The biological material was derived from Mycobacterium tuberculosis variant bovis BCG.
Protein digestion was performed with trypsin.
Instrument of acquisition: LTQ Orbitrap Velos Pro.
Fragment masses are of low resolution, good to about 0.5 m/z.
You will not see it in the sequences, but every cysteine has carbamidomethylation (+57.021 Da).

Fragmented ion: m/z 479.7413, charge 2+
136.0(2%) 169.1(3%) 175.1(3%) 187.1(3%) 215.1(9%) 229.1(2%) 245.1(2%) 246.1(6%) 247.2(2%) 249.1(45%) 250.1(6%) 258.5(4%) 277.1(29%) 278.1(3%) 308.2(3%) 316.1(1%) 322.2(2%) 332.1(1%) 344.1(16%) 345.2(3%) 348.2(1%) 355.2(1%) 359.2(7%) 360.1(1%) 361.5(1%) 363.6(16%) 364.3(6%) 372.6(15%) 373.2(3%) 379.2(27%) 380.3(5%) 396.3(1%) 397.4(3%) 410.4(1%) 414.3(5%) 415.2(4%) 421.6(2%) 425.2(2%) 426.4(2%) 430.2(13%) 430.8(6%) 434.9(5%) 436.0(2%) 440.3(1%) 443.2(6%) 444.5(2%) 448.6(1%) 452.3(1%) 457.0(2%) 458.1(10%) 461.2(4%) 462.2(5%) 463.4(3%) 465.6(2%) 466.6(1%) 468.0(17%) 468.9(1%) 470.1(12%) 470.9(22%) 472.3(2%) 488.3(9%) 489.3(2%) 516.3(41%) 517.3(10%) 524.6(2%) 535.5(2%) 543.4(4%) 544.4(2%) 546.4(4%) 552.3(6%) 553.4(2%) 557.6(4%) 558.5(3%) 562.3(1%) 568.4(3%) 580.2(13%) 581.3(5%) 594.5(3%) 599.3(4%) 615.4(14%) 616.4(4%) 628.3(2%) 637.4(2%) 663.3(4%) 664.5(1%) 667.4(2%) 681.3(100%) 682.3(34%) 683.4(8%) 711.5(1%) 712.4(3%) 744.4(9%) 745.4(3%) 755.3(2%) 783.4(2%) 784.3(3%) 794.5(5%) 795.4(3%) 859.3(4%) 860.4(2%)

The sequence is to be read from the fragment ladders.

The neutral mass of the precursor (m/z 479.7413, 2+) is 957.468 Da.

y series from the C-terminal end, starting value H2O + H+ (19.018):
y1 175.1: +156.1 = R
y2 322.2: +147.1 = F
y3 379.2: +57.0 = G
y4 516.3: +137.1 = H
y5 615.4: +99.1 = V
y6 744.4: +129.0 = E
y7 859.3: +114.9 = D
Delta mass, final y ion to intact peptide (MH+): 99.2 = V

From the N-terminus, the b series, with one proton (1.007) as its origin:
b2 215.1: +214.1 = a gap that fits D + V, or L/I + T (order open)
b3 344.1: +129.0 = E
b4 443.2: +99.1 = V
b5 580.2: +137.0 = H
b7 784.3: +204.1 = a gap that fits F + G, or G + M(+15.99) (order open)
Going from the last b ion to the whole peptide (MH+ minus water): 156.2 = R

Answer: the peptide is VDEVHGFR, with calculated mass 957.467 Da.

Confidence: 99%
Assigned peaks: y1 = 175.1; a2 = 187.1; b2 = 215.1; y5++ = 308.2; y2 = 322.2; b3 = 344.1; y6-H2O++ = 363.6; y6++ = 372.6; y3 = 379.2; y3 iso1 = 380.3; b4-H2O = 425.2; y7++ = 430.2; b4 = 443.2; p-H2O++ = 470.9; y4 = 516.3; y4 iso1 = 517.3; b5 = 580.2; b5 iso1 = 581.3; y5 = 615.4; y5 iso1 = 616.4; y6 = 744.4; y6 iso1 = 745.4; b7 = 784.3; y7 = 859.3; y7 iso1 = 860.4